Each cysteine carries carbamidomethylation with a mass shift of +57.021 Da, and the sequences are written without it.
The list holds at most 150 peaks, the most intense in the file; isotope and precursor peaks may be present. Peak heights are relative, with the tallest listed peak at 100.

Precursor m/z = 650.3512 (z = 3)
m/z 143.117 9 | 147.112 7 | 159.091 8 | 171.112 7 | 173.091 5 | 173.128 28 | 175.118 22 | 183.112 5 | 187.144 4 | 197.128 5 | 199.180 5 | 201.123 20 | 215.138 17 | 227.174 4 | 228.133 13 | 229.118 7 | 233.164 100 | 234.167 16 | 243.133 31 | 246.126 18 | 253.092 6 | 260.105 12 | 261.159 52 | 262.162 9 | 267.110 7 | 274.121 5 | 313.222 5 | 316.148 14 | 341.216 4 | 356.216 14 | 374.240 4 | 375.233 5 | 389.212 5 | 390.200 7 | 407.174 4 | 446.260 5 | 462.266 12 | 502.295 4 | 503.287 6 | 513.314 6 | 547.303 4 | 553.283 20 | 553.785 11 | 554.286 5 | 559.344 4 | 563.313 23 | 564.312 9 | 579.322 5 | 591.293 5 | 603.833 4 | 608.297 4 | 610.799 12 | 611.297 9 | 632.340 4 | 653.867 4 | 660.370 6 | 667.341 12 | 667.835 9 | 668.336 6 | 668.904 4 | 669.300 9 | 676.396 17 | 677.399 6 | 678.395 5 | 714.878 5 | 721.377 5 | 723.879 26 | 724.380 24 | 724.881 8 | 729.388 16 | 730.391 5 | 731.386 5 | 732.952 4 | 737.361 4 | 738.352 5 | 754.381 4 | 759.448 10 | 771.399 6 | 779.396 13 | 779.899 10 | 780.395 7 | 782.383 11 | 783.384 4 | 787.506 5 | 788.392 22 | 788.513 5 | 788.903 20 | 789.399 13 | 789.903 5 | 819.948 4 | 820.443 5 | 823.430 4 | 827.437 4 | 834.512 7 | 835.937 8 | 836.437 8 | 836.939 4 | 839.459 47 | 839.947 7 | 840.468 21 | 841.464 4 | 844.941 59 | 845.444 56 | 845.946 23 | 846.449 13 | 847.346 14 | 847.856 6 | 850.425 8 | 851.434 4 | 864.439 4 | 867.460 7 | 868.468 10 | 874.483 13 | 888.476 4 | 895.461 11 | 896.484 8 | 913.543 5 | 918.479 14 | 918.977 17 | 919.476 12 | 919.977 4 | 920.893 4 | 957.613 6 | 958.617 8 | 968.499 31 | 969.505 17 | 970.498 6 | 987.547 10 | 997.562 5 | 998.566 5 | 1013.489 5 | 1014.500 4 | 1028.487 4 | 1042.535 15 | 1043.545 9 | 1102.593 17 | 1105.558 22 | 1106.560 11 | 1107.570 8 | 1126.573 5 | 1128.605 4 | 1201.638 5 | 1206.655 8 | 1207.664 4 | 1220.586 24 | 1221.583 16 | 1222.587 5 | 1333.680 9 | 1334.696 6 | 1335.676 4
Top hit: LFLELLDHEYLTSTVR, probability 0.99
Modifications: none
Chemical formula: C90H141N21O27
Theoretical neutral mass: 1948.0306 Da
Mass error: +0.6 ppm
Explained intensity: 64%
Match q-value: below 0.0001
Protein's organism: Homo sapiens
Precursor neutral mass: 1948.032 Da
Stretches of unproven order: T14-V15
Ions assigned: 173.128 internal TV-28; 175.118 y1; 183.112 internal TV-18; 187.144 internal LT-28; 197.128 internal LT-18; 199.180 internal LL-28; 201.123 internal TV; 215.138 internal LT; 227.174 internal LL; 229.118 internal LD; 233.164 a2; 234.167 a2 13C; 243.133 internal LE; 253.092 internal DH; 261.159 b2; 262.162 b2 13C; 356.216 internal LEL; 374.240 b3; 375.233 y3; 390.200 internal FLE; 462.266 y4; 503.287 b4; 553.283 y9^2+; 553.785 y9^2+ 13C; 554.286 y9^2+ 13C2; 563.313 y5; 564.312 y5 13C; 610.799 y10^2+; 611.297 y10^2+ 13C; 667.341 y11^2+; 676.396 y6; 677.399 y6 13C; 714.878 y12-18^2+; 723.879 y12^2+; 724.380 y12^2+ 13C; 724.881 y12^2+ 13C2; 779.396 y13-18^2+; 779.899 y13-18^2+ 13C; 780.395 y13-18^2+ 13C2; 788.392 y13^2+; 835.937 y14-18^2+; 836.437 y14-18^2+ 13C; 836.939 y14-18^2+ 13C2; 839.459 y7; 840.468 y7 13C; 841.464 y7 13C2; 844.941 y14^2+; 845.444 y14^2+ 13C; 845.946 y14^2+ 13C2; 846.449 y14^2+ 13C3; 918.479 y15^2+; 918.977 y15^2+ 13C; 919.476 y15^2+ 13C2; 919.977 y15^2+ 13C3; 968.499 y8; 969.505 y8 13C; 1105.558 y9; 1106.560 y9 13C; 1107.570 y9 13C2; 1220.586 y10; 1221.583 y10 13C; 1222.587 y10 13C2; 1333.680 y11
Likely also present: VCFLLFESMR, 2+, precursor 651.32. Ions: 260.105 b2; 407.174 b3; 669.300 y5; 782.383 y6; 1042.535 y8

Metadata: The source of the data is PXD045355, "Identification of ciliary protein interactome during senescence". Taxon: Homo sapiens. Conditions of this sample: strain: RPTEC/TERT1; material: renal proximal tubular epithelial cells; genotype: APEX2 only; extract: streptavidin enrichment of biotinylated proteins. The peptides come from proteins digested with trypsin. Note that the instrument was Q Exactive.